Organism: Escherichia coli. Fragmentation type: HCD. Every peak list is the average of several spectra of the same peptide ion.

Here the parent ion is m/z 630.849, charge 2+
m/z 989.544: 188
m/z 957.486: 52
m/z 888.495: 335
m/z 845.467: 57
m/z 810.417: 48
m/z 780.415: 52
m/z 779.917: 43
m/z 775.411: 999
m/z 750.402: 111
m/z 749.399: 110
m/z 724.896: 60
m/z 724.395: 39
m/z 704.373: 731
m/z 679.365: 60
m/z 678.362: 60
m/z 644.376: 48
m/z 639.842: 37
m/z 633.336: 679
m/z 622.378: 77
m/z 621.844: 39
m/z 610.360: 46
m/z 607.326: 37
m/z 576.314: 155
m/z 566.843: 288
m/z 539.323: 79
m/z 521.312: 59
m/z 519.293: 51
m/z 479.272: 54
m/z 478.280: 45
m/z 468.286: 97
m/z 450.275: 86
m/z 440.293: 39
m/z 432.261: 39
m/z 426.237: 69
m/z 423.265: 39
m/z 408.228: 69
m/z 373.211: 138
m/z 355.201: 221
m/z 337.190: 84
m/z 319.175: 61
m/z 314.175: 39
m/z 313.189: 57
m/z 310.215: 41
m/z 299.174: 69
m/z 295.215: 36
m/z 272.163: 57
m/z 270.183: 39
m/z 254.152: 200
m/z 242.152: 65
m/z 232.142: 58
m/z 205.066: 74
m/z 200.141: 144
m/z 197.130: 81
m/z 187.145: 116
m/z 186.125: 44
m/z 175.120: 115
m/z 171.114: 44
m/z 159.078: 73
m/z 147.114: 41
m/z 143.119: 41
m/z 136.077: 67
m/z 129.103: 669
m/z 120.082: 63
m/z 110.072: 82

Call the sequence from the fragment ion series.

For precursor m/z 630.849 and charge 2+: neutral mass 1259.683 Da.

y series (read from the C-terminus; start 19.018, water plus a proton):
y1 175.120: +156.102 = R
y2 232.142: +57.022 = G
y3 319.175: +87.033 = S
y4 432.261: +113.086 = L/I
y5 519.293: +87.032 = S
y6 576.314: +57.021 = G
y7 633.336: +57.022 = G
y8 704.373: +71.037 = A
y9 775.411: +71.038 = A
y10 888.495: +113.084 = L/I
y11 989.544: +101.049 = T
Last y ion to MH+: 271.15 = possibly D + R

b ladder as read from the N-terminus, with a proton (1.007) as the base:
b2 159.078: +158.071 = possibly A + S, or G + T
b3 272.163: +113.085 = L/I
b4 373.211: +101.048 = T

Together the steps give <gap 158.071>LTLAAGGSLSGR, with each open stretch written as its mass. Leu and Ile weigh the same, so both are written L.

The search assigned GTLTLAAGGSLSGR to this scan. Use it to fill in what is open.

The gap of 158.071 is GT, calculated 158.069.
Total: 1259.683 Da calculated, 1259.683 Da from the precursor.

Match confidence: 99%
Assignments:
159.08 → b2
175.12 → y1
232.14 → y2
254.15 → b3-H2O
272.16 → b3
313.19 → internal-LAAG
319.18 → y3
355.20 → b4-H2O
373.21 → b4
432.26 → y4
468.29 → b5-H2O
519.29 → y5
539.32 → b6-H2O
576.31 → y6
610.36 → b7-H2O
621.84 → precursor-H2O^2
633.34 → y7
704.37 → y8
775.41 → y9
888.50 → y10
989.54 → y11